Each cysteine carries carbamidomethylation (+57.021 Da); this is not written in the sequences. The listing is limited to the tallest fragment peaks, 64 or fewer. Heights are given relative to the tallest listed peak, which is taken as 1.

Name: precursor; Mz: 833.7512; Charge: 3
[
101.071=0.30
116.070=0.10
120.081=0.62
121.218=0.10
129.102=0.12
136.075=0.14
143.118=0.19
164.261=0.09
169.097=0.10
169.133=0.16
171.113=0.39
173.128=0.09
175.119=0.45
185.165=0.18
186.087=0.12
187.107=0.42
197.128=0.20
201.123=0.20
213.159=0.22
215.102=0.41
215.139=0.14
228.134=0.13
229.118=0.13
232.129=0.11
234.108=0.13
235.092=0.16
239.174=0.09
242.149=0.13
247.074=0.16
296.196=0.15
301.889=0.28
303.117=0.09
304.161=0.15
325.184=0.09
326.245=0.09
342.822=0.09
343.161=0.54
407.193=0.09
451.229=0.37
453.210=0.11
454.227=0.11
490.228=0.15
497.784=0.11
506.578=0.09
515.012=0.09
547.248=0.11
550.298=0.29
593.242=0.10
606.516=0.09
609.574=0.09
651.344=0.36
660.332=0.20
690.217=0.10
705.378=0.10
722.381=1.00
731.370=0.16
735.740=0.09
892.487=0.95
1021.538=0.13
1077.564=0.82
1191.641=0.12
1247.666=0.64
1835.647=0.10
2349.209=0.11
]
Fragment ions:
175.119	y1
304.161	y2
451.229	y3
550.298	y4
651.344	y5
722.381	y6
892.487	y8
1077.564	y10
1247.666	y12
215.102	b2
343.161	b3
490.228	b4
547.248	b5
660.332	b6
731.370	b7
187.107	a2
143.118	GL-CO internal
171.113	GL internal
173.128	TV-CO internal
186.087	GQ internal
201.123	TV internal
228.134	VQ internal
242.149	GLA internal
101.071	imm Q
120.081	imm F
Proposed peptide: DVQFGLATM[+15.9949]CIGLGQGIATVFER, probability 99%
Modifications: oxidation on M9
Elemental formula: C109H175N29O34S2
Calculated mass: 2498.2298 Da
Precursor neutral mass: 2498.232 Da

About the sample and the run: The proteins underwent trypsin digestion. For these measurements the instrument was Q Exactive HF.